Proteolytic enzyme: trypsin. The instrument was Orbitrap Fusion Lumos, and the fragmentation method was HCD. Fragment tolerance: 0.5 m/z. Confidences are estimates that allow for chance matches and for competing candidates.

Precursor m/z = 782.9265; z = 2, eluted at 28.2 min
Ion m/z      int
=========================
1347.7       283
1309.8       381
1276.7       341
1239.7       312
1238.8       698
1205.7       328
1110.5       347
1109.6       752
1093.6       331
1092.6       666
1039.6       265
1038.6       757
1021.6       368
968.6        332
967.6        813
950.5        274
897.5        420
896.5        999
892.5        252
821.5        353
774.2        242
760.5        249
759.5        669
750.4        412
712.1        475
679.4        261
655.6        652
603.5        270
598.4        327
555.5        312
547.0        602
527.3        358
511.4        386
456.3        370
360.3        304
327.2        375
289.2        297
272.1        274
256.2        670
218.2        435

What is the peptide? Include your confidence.
AALAEAAAHSQALAAAK
Confidence in the match: 0.99
Also possible: none found

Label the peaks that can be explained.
[(218.2, "y2"), (289.2, "y3"), (360.3, "y4"), (759.5, "y8"), (896.5, "y9"), (967.6, "y10"), (1038.6, "y11"), (1109.6, "y12"), (555.5, "y12^2"), (1238.8, "y13"), (1309.8, "y14"), (655.6, "y14^2"), (712.1, "y15^2"), (256.2, "b3"), (327.2, "b4"), (456.3, "b5"), (527.3, "b6"), (598.4, "b7"), (1092.6, "b12"), (547.0, "b12^2"), (1205.7, "b13"), (603.5, "b13^2"), (1276.7, "b14"), (1347.7, "b15"), (272.1, "y3-NH3"), (950.5, "y10-NH3"), (774.2, "p-H2O^2"), (760.5, "y8 13C"), (897.5, "y9 13C"), (968.6, "y10 13C"), (1039.6, "y11 13C"), (1093.6, "b12 13C"), (1110.5, "y12 13C"), (1239.7, "y13 13C")]

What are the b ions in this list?
b3, b4, b5, b6, b7, b12, b13, b14 and b15.

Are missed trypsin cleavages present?
There are none.